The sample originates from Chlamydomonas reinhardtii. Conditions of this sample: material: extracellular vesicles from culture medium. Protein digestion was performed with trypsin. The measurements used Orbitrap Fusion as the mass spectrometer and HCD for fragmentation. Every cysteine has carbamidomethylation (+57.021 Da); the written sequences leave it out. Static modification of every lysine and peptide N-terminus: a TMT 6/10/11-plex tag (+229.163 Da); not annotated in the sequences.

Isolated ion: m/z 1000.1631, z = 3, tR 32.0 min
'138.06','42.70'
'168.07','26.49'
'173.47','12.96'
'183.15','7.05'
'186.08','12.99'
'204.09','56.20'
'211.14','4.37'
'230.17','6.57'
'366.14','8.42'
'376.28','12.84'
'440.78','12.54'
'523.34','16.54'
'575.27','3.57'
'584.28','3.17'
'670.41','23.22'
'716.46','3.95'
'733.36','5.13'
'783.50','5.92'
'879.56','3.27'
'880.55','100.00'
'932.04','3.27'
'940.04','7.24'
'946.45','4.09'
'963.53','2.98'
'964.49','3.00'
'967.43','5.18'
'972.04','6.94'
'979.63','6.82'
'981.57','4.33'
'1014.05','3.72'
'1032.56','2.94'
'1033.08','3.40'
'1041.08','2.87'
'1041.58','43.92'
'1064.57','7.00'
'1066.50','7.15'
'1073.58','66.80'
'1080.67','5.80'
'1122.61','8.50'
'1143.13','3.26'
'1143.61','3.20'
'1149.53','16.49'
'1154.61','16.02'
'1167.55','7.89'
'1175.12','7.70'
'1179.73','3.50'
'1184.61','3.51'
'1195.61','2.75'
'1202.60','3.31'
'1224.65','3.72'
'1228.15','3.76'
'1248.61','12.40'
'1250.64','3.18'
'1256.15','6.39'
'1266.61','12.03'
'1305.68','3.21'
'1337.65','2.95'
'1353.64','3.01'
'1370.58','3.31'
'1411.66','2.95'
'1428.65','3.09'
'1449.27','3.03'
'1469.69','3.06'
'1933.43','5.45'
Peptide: ANDSM[Oxidation]VTVPLFFK with an N-glycan of about 1054 Da, composition not settled, taking the precursor as the M+1 isotope peak (high, 90%)
Explained peaks: 138.06 HexNAc fragment, 168.07 HexNAc-2H2O, 183.15 PL-CO internal, 186.08 HexNAc-H2O, 204.09 HexNAc, 211.14 PL internal, 230.17 intact tag, 366.14 HexHexNAc, 376.28 y1+, 440.78 y5++, 523.34 y2+, 670.41 y3+, 783.50 y4+, 880.55 y5+, 946.45 b7-H2O+, 972.04 Y0++, 979.63 y6+, 1073.58 Y1++, 1080.67 y7+, 1175.12 Y2++, 1179.73 y8+, 1256.15 Y3++